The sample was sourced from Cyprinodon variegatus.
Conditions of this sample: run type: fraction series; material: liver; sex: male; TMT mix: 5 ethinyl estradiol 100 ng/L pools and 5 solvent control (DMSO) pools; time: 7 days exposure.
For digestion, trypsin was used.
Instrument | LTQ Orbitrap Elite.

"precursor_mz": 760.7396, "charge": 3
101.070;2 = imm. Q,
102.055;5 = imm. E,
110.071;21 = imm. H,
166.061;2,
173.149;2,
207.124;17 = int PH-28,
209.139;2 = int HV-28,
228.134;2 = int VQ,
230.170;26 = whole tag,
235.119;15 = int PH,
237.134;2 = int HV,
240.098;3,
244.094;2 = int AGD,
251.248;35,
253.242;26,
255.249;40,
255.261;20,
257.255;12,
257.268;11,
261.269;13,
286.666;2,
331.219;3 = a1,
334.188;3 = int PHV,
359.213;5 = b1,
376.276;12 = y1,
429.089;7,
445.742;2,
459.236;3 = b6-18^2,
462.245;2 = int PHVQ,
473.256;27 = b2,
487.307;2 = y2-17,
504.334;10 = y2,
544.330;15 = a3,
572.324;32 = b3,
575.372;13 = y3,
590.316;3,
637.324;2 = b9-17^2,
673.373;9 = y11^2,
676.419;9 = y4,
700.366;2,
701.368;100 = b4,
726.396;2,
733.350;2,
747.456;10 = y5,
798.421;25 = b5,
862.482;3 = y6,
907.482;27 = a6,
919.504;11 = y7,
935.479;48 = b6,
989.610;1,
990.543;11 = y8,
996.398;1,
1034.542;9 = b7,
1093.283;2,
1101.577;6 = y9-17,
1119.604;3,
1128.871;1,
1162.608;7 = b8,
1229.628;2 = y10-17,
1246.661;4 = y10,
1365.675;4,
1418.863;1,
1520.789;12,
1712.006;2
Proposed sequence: (+229.16)-ENVEPHVQQAGDATAQK(+229.16) (99%)
Calculated monoisotopic mass: 2279.1912 Da
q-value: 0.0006
From protein: Apolipoprotein Eb (A0A3Q2DAB1)
Taxon: Cyprinodon variegatus